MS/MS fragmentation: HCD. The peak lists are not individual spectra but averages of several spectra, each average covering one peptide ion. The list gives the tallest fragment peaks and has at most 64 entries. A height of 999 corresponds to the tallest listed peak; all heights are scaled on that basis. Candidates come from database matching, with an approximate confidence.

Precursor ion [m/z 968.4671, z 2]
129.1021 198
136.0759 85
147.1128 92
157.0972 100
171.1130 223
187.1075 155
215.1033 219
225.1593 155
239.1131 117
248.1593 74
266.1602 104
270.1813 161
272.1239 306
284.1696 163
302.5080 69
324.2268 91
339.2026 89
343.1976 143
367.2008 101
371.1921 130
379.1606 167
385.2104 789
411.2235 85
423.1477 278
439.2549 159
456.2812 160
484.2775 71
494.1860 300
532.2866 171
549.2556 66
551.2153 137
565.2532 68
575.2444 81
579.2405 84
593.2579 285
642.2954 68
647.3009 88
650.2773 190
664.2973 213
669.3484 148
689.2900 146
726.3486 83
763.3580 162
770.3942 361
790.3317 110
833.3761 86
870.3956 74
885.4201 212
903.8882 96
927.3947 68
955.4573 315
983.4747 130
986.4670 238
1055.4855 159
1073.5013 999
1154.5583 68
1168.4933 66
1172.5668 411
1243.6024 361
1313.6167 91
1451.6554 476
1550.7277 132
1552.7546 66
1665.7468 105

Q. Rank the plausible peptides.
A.
- LGVD[Methylthio]VYAVSTDTHFTHK	99%

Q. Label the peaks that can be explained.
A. y1-H2O 129.1021; Imm-Y 136.0759; y1 147.1128; internal GV 157.0972; b2 171.1130; internal VS 187.1075; internal TH 239.1131; y2-H2O 266.1602; b3 270.1813; y2 284.1696; y4 532.2866; y5 669.3484; y6 770.3942; y7 885.4201; y8 986.4670; y9-H2O 1055.4855; y9 1073.5013; y10-H2O 1154.5583; y10 1172.5668; y11 1243.6024

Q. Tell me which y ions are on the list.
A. y1, y2, y4, y5, y6, y7, y8, y9, y10 and y11.

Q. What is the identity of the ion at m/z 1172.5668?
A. m/z 1172.5668 corresponds to y10, i.e. the last 10 residues (VSTDTHFTHK), charge 1+.